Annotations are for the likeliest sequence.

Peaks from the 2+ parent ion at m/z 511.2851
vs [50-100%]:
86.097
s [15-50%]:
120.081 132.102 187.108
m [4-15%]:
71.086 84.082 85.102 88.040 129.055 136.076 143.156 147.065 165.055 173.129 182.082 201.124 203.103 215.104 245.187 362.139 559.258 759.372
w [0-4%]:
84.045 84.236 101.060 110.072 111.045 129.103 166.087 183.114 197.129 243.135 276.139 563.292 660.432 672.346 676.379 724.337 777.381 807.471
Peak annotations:
132.102 → y(1)
245.187 → y(2)
660.432 → y(6)
807.471 → y(7)
215.104 → b(2)
362.139 → b(3)
777.381 → b(7)
559.258 → b(5)-18
672.346 → b(6)-18
759.372 → b(7)-18
88.040 → a(1)
187.108 → a(2)
173.129 → int SI-28
183.114 → int SI-18
201.124 → int SI
276.139 → int M(+15.99)K
84.082 → immonium K-17
86.097 → immonium L/I
Top hit: DVM(+15.99)KSISLL
Confidence: very strong, 99%
Mods: oxidation on M3
Formula: C44H80N10O15S
Monoisotopic mass: 1020.5525 Da
Mass error: +3.0 ppm
Matched intensity: 66%
Bond coverage: 4 of 8
Protein: Cleavage and polyadenylation specificity factor subunit 1 (CPSF1, Q10570)
Residues: 1226-1234
Neutral mass: 1020.556 Da
Order taken from the database: D1-V2, K4-S7

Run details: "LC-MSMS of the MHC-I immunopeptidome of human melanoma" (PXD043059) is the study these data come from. Biological source: Homo sapiens. The sample: extract: MHC class I immunoprecipitated peptides. No protease step here; the peptides were measured undigested. The spectra were recorded on orbitrap.